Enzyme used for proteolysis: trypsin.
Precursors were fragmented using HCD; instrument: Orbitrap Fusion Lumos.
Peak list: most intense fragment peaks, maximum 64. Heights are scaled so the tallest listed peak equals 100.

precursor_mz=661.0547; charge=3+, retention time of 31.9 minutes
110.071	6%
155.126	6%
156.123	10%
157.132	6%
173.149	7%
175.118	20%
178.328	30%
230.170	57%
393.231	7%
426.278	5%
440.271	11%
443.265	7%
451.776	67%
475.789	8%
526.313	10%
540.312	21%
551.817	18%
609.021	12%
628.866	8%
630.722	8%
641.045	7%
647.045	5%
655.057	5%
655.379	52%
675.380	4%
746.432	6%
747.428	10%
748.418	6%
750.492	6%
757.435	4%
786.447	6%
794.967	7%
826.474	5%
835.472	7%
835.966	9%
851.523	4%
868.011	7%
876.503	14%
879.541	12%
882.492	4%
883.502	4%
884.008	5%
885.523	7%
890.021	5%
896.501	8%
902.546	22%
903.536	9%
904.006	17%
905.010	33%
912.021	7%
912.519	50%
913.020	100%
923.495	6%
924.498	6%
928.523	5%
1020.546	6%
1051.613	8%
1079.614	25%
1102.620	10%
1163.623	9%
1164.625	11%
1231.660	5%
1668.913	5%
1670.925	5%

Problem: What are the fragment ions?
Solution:
175.118,y(1)
230.170,intact tag
393.231,b(1)
440.271,b(3)(2+)
443.265,y(5)-NH3(2+)
451.776,y(5)(2+)
475.789,b(4)(2+)
540.312,b(5)(2+)
551.817,y(7)(2+)
655.057,parent-H2O(3+)
655.379,parent-NH3(3+)
675.380,y(3)-NH3
750.492,b(2)
786.447,y(9)-NH3(2+)
794.967,y(9)(2+)
879.541,b(3)
885.523,y(5)-NH3
902.546,y(5)
1051.613,a(5)
1079.614,b(5)
1102.620,y(7)
1231.660,y(8)

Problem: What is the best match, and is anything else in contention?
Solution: (tmt)-YK(tmt)EAEPLC(cam)K(tmt)R, firm

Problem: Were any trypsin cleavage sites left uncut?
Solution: Uncut after K2 and K9; total 2.

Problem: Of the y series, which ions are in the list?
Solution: y1, y5, y7, y8 and y9.

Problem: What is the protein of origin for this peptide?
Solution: Kinesin light chain 1 (KLC1, Q07866), residues 313 to 322 (not unique: other genes encoding it, 1).